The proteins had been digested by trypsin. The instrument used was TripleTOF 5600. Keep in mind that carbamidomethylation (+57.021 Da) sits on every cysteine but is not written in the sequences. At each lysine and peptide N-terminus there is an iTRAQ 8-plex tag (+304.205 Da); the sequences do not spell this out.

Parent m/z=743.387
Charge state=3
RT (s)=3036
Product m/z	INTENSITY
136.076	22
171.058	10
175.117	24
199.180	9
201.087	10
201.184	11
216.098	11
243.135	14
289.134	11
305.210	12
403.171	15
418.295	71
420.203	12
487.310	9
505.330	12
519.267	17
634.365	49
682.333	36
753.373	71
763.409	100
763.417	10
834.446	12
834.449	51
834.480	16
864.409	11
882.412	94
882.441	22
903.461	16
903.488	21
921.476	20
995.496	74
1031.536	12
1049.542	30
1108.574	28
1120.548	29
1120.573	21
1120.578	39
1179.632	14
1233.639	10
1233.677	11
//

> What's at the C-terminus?
Arginine (R)

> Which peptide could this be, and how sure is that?
LSEEASQALIEAYVNMR (prob. 0.99)

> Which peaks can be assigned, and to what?
immonium Y 136.08 | y1 175.12 | internal EA 201.09 | internal SQ 216.10 | internal IE 243.14 | y2-NH3 289.13 | cleaved tag 305.21 | y3-NH3 403.17 | b1 418.30 | y3 420.20 | b2-H2O 487.31 | b2 505.33 | y4 519.27 | b3 634.37 | y5 682.33 | y6 753.37 | b4 763.42 | b5 834.45 | y7-H2O 864.41 | y7 882.41 | b6-H2O 903.46 | b6 921.48 | y8 995.50 | b7-H2O 1031.54 | b7 1049.54 | y9 1108.57 | b8 1120.58 | y10 1179.63 | b9 1233.68

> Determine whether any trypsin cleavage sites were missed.
No missed sites.

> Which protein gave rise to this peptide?
DNA replication licensing factor MCM4 (Mcm4, P49717), residues 701 to 717.